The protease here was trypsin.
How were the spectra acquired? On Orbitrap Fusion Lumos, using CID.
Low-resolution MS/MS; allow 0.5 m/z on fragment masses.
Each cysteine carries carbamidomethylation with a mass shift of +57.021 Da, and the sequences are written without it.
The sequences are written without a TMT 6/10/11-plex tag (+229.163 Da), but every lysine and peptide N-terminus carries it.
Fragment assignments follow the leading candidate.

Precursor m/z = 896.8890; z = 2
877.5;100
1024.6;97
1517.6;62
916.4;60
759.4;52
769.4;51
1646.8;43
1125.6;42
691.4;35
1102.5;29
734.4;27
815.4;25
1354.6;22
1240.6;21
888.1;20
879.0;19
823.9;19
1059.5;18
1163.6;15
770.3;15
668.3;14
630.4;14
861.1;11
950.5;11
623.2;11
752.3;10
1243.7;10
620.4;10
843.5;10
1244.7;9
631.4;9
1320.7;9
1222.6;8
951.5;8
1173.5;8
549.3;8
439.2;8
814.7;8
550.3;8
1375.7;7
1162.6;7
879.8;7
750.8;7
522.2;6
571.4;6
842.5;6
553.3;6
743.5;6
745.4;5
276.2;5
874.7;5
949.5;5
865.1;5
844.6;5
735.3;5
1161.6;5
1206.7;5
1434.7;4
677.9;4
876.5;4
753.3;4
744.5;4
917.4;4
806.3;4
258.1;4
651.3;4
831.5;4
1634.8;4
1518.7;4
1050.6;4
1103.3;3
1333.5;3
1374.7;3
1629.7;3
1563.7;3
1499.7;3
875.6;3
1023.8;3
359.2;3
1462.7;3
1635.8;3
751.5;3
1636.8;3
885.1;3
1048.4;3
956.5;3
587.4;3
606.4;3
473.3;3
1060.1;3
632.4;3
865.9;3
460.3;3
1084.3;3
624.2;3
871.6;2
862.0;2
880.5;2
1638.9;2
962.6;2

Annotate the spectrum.
y2 +EQ (276.2), y3 +Y (439.2), y4 +N (553.3), y5 +D (668.3), y6 +T (769.4), y7 +F (916.4), y8 +W (1102.5), y9 +A (1173.5), y10 +C (1333.5), y11 +T (1434.7), b1 +E (359.2), b2 +T (460.3), b3 +C (620.4), b4 +A (691.4), b5 +W (877.5), b6 +F (1024.6), b7 +T (1125.6), b8 +D (1240.6), b9 +N (1354.6), b10 +Y (1517.6), b11 +E (1646.8), y2-H2O (258.1), y5-NH3 (651.3), y6-NH3 (752.3), b8-H2O (1222.6), b10-H2O (1499.7), b11-NH3 (1629.7), precursor-H2O++ (888.1), y6-NH3 13C (753.3), y6 13C (770.3), y7 13C (917.4), y8 13C (1103.3), b10 13C (1518.7)

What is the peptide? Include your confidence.
1. ETCAWFTDNYEQ, near certain

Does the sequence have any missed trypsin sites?
It has none.

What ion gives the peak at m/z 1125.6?
m/z 1125.6 corresponds to b7, i.e. the first 7 residues (ETCAWFT), charge 1+.

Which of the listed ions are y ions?
y2, y3, y4, y5, y6, y7, y8, y9, y10 and y11.

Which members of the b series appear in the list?
b1, b2, b3, b4, b5, b6, b7, b8, b9, b10 and b11.